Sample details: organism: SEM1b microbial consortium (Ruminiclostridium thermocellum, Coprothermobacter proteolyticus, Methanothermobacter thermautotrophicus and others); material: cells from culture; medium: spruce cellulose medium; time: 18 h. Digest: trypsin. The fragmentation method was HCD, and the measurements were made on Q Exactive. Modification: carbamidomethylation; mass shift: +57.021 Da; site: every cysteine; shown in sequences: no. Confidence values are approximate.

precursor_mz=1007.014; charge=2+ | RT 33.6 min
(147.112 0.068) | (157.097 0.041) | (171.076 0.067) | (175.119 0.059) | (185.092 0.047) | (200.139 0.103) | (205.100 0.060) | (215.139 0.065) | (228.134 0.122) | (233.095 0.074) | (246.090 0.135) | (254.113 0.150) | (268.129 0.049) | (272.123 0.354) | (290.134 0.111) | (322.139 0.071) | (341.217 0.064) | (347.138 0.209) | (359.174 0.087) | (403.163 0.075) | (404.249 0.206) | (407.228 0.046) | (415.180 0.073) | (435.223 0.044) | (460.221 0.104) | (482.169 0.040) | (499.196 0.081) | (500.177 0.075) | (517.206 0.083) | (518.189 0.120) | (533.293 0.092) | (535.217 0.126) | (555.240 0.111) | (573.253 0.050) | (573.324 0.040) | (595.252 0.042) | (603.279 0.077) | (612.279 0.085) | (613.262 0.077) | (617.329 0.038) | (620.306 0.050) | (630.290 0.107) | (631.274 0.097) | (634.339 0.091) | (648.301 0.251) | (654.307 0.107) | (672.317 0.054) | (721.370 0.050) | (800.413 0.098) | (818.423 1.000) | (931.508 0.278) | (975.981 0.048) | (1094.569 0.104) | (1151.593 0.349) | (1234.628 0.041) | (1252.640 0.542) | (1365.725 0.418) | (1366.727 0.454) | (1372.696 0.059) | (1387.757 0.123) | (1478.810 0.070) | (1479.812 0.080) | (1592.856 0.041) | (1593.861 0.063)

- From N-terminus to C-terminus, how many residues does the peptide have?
  19 residues in total.

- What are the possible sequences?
  STTMNIITGYLPSTEGTVK (99%)

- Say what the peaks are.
  y1 = 147.11, y4 = 404.25, y5 = 533.29, y6 = 634.34, y7 = 721.37, y8 = 818.42, y9 = 931.51, y10 = 1094.57, y11 = 1151.59, y12 = 1252.64, y13 = 1365.73, y14 = 1478.81, y15 = 1592.86, b3 = 290.13, b5 = 535.22, b6 = 648.30, y8-H2O = 800.41, y12-H2O = 1234.63, b2-H2O = 171.08, b3-H2O = 272.12, b4-H2O = 403.16, b5-H2O = 517.21, b5-NH3 = 518.19, b6-H2O = 630.29, b6-NH3 = 631.27, a6 = 620.31, internal-PS-CO = 157.10, internal-PS = 185.09, internal-NI-CO = 200.14, internal-TM-CO = 205.10, internal-IT = 215.14, internal-NI = 228.13, internal-TM = 233.10, internal-MN = 246.09, internal-TGY = 322.14, internal-NII = 341.22, internal-TMN = 347.14, internal-MNI = 359.17, internal-PSTE = 415.18, internal-ITGY = 435.22, internal-TMNI = 460.22, internal-PSTEGT = 573.25, y13 isotope = 1366.73, y14 isotope = 1479.81, y15 isotope = 1593.86

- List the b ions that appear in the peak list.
  b3, b5 and b6.

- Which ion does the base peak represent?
  For m/z 818.423, the assignment is y8: the last 8 residues (PSTEGTVK), charge 1+.

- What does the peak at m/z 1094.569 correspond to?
  Peak m/z 1094.569 -> y10: the last 10 residues (YLPSTEGTVK), charge 1+.

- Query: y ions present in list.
  y1, y4, y5, y6, y7, y8, y9, y10, y11, y12, y13, y14 and y15.